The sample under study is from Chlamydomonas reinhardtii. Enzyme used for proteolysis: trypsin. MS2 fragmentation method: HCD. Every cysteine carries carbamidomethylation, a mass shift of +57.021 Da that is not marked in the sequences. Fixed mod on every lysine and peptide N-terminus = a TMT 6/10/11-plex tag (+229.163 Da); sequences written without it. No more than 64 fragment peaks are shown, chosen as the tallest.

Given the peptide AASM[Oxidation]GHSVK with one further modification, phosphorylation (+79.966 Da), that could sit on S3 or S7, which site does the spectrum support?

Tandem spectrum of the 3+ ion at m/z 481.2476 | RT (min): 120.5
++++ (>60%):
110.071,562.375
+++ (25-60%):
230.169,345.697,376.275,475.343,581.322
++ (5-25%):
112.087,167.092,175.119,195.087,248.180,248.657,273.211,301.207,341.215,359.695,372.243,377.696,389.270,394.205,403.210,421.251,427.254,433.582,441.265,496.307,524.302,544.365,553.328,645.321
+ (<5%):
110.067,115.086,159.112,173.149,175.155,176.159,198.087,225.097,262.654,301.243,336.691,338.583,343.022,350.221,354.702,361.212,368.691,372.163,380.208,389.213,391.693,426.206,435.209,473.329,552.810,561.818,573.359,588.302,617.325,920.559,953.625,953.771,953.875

Agreement with y4^2+ at 350.221 and y3 at 562.375 is found for S3 but not for S7. It is on S3, making the peptide AAS[Phospho]M[Oxidation]GHSVK.

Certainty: very high
Interpreted peaks: y1 +K 376.275, y2 +V 475.343, y3 +S 562.375, y4^2+ +H 350.221, b1 +A 301.207, b2 +A 372.243, y3-18 544.365, y4-18^2+ 341.215, b3-98 441.265, b4-98 588.302, b5-98 645.321, b6-98^2+ 391.693, b7-98^2+ 435.209, a1 273.211, internal-GH-28 167.092, internal-GH 195.087, internal-HS 225.097, H immonium 110.071, whole tag 230.169